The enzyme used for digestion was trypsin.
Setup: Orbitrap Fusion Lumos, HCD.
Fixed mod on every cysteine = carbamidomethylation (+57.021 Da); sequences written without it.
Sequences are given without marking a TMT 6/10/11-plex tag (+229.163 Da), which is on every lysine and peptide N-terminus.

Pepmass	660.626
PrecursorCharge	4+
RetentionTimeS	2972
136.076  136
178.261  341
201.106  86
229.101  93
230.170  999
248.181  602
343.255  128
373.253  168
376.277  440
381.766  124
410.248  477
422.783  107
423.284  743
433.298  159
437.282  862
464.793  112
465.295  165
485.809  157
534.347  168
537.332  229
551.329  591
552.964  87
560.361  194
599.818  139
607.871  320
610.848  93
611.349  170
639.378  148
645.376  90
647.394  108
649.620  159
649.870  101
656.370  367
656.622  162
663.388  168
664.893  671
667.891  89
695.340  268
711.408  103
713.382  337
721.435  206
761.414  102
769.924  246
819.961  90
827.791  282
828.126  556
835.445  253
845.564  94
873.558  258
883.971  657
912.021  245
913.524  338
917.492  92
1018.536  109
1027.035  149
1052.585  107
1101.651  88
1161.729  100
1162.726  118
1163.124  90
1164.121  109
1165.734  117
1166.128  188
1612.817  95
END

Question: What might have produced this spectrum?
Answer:
- KTGQPMINLYTDRETGK 0.99

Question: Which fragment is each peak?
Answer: 136.076 is Y immonium; 201.106 is internal PM-CO; 229.101 is internal PM; 230.170 is cleaved tag; 373.253 is b3++; 376.277 is y1; 410.248 is y5++; 433.298 is y2; 437.282 is b4++; 485.809 is b5++; 534.347 is y3; 551.329 is b6++; 599.818 is y8++; 607.871 is b7++; 645.376 is y4-H2O; 663.388 is y4; 664.893 is b8++; 713.382 is y10++; 721.435 is b9++; 761.414 is y11-NH3++; 769.924 is y11++; 835.445 is y12++; 845.564 is a4; 873.558 is b4; 883.971 is y13++; 917.492 is y6-NH3; 1018.536 is y7-NH3; 1027.035 is y16++; 1101.651 is b6

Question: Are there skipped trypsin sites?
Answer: Yes; the enzyme missed 2, after K1 and R13.

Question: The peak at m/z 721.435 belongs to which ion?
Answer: m/z: 721.435 | Ion: b9++ | Description: the first 9 residues (KTGQPMINL), charge 2+